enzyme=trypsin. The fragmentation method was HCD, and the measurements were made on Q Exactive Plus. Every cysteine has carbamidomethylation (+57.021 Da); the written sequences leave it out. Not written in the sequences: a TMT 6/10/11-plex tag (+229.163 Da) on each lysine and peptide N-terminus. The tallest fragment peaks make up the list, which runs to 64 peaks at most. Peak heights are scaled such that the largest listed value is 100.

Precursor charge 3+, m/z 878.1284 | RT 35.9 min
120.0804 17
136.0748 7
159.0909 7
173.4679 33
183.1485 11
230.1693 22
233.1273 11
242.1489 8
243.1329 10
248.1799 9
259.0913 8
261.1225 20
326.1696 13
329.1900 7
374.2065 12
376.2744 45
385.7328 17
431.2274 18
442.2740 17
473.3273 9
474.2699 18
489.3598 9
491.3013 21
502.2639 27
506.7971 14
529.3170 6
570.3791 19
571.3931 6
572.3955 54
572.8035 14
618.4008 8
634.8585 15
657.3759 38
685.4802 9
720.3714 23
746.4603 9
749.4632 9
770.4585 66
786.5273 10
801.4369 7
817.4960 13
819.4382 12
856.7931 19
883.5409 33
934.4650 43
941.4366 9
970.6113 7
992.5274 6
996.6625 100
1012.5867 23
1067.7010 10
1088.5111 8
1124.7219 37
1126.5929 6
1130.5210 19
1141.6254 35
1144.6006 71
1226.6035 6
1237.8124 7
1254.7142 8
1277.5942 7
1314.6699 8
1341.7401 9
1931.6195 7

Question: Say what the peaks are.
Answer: 376.27 y1, 491.30 y2, 720.37 y4, 819.44 y5, 934.47 y6, 1144.60 y8, 572.80 y8^2+, 529.32 b3, 657.38 b4, 770.46 b5, 883.54 b6, 1012.59 b7, 1141.63 b8, 1254.71 b9, 1341.74 b10, 474.27 y2-NH3, 1126.59 y8-H2O, 1314.67 y10-CH4SO, 856.79 prec-CH4SO^3+, 242.15 internal-LQ, 243.13 internal-IE, 259.09 internal-EE, 326.17 internal-PID, 230.17 tag ion

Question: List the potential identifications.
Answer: DALQIIEEISM[Oxidation]PIDVNDDK (near certain)

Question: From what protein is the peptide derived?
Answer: T-complex protein 1 subunit gamma (CTHT_0002430, G0RZC0, Chaetomium thermophilum), residues 154 to 172.

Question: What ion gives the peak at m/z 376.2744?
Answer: Assignment for m/z 376.2744: y1, i.e. the last residue (K), charge 1+.

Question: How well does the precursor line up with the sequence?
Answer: The m/z calculates to 878.1312, so the error is -3.2 ppm.